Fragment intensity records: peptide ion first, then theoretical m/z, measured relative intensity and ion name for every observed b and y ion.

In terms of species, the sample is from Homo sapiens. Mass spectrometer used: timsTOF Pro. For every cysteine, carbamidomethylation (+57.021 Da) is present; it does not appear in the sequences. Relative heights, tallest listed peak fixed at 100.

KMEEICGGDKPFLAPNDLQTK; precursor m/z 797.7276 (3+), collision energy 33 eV
248.160	78	y(2)
260.143	64	b(2)
376.219	36	y(3)
389.185	69	b(3)
408.217	59	y(7)++
489.303	64	y(4)
518.228	47	b(4)
574.757	50	b(10)++
604.330	69	y(5)
622.338	100	y(11)++
623.284	58	b(11)++
631.312	76	b(5)
686.385	73	y(12)++
696.818	35	b(12)++
718.373	42	y(6)
753.360	65	b(13)++
772.409	61	y(14)++
788.879	52	b(14)++
791.343	96	b(6)
800.920	26	y(15)++
815.426	52	y(7)
848.364	63	b(7)
880.935	22	y(16)++
886.463	67	y(8)
894.426	45	b(16)++
905.386	31	b(8)
937.477	36	y(17)++
951.940	71	b(17)++
999.547	44	y(9)
1001.999	31	y(18)++
1020.412	35	b(9)
1066.520	75	y(19)++
1072.511	27	b(19)++
1123.035	64	b(20)++
1132.040	47	y(20)++
1146.615	42	y(10)
1148.507	19	b(10)
1243.668	67	y(11)

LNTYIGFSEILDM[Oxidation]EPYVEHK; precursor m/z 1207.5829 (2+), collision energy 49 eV
228.134	71	b(2)
284.172	65	y(2)
329.182	91	b(3)
413.214	100	y(3)
492.245	54	b(4)
512.283	84	y(4)
605.329	29	b(5)
662.351	41	b(6)
772.399	91	y(6)
809.419	50	b(7)
901.441	12	y(7)
1025.494	52	b(9)
1048.477	59	y(8)
1138.578	60	b(10)
1163.504	46	y(9)
1276.588	29	y(10)

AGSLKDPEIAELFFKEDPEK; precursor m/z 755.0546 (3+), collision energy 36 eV
276.155	23	y(2)
329.182	34	b(4)
373.208	100	y(3)
399.703	29	b(8)++
456.245	55	b(9)++
457.277	32	b(5)
488.235	10	y(4)
491.764	37	b(10)++
520.258	25	y(8)++
556.285	20	b(11)++
572.304	28	b(6)
576.800	8	y(9)++
617.278	27	y(5)
676.840	41	y(11)++
733.382	25	y(12)++
745.373	24	y(6)
798.399	28	b(8)
846.430	25	y(14)++
892.441	23	y(7)
911.483	10	b(9)
945.978	64	b(17)++
967.991	14	y(16)++
1024.533	42	y(17)++
1039.510	21	y(8)
1059.026	20	b(19)++
1068.049	8	y(18)++
1111.563	27	b(11)
1152.594	10	y(9)
1224.647	4	b(12)
1352.673	23	y(11)

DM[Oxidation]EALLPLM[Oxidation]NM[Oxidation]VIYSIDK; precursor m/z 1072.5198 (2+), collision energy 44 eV
263.070	36	b(2)
375.224	28	y(3)
392.112	61	b(3)
462.256	21	y(4)
463.149	59	b(4)
576.233	100	b(5)
625.319	30	y(5)
689.317	100	b(6)
738.403	24	y(6)
786.370	38	b(7)
1046.490	5	b(9)
1098.550	18	y(9)
1245.585	16	y(10)
1358.669	19	y(11)
1455.722	6	y(12)
1568.806	13	y(13)